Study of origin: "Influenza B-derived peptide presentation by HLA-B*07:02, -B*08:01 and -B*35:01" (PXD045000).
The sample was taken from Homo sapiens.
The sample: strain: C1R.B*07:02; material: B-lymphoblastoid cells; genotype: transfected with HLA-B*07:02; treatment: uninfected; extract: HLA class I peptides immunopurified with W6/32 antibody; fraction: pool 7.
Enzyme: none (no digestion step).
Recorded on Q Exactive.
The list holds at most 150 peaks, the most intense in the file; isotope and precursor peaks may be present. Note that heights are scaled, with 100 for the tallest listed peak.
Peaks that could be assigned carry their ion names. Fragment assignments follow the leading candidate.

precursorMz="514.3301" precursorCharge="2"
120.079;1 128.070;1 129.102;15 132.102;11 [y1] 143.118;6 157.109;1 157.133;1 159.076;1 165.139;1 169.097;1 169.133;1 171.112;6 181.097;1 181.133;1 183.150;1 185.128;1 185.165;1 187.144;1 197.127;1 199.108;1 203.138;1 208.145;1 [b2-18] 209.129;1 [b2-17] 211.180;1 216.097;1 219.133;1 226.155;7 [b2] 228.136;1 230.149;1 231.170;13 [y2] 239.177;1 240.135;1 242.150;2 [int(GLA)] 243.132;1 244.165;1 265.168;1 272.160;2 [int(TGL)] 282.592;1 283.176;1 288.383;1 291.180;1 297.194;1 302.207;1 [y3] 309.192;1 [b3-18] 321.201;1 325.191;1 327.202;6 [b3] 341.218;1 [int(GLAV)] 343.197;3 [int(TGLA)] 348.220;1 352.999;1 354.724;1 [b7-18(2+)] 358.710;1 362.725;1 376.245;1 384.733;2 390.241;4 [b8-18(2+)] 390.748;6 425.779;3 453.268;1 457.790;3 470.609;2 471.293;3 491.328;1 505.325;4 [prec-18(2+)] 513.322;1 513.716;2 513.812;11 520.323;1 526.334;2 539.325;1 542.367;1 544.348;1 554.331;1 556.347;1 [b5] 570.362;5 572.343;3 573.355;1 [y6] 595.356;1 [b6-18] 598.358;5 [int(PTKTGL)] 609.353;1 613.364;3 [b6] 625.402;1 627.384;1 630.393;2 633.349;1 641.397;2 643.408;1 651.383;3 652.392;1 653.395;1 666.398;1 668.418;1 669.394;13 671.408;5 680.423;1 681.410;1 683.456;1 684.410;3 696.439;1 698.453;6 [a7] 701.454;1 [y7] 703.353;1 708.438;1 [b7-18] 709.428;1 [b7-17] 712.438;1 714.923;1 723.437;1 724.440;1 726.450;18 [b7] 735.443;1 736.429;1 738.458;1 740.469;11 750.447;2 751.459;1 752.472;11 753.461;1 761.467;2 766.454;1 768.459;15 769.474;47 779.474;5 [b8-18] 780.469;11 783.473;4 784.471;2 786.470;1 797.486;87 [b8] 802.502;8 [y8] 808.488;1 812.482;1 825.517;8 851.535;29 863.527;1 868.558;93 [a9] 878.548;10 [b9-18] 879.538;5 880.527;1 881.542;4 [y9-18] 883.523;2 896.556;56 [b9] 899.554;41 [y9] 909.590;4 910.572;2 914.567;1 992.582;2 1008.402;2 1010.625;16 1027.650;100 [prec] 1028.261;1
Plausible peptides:
* KPTKTGLAVL, 99%
Modifications: none
Monoisotopic mass: 1026.6437 Da
Error: +1.9 ppm
Matched intensity: 60%
Bond coverage: 9 of 9
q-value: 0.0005
From protein: Protein strawberry notch homolog 1 (SBNO1, A3KN83)
Protein's organism: Homo sapiens
Order not shown by the fragments: none